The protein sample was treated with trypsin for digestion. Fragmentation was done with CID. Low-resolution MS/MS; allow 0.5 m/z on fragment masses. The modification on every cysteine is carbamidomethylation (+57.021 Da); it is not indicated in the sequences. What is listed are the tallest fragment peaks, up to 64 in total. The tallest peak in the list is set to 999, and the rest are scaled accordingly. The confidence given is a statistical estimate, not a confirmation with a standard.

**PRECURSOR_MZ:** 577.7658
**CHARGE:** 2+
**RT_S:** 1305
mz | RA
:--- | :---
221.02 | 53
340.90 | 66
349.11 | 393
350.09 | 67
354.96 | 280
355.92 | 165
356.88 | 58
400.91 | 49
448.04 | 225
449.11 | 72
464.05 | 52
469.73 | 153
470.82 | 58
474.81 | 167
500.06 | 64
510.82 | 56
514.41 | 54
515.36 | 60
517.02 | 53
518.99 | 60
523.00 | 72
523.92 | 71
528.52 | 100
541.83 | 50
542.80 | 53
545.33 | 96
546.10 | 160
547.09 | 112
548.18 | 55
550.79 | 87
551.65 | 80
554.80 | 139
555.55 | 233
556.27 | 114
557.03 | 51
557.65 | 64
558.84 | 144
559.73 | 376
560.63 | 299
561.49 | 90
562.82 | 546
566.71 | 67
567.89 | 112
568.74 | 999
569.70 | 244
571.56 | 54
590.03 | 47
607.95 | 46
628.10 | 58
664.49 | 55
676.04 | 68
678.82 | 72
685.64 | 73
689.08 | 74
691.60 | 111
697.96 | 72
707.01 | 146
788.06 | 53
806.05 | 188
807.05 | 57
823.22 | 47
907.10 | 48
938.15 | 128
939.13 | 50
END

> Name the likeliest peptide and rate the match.
  DTDM[+15.9949]EVVTTK, 99%

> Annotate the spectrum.
y(3) +TTK = 349.11, y(4) +V = 448.04, y(5) +V = 547.09, y(7) +M[+15.9949]E = 823.22, y(8) +D = 938.15, y(8)²⁺ = 469.73, b(5) = 607.95, b(6) +V = 707.01, b(7) +V = 806.05, b(8) +T = 907.10, b(5)-H2O = 590.03, b(6)-H2O = 689.08, b(7)-H2O = 788.06, precursor-H2O²⁺ = 568.74, y(3)+i = 350.09, y(4)+i = 449.11, y(5)+i = 548.18, b(7)+i = 807.05, y(8)+i = 939.13

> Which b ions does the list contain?
b5, b6, b7 and b8.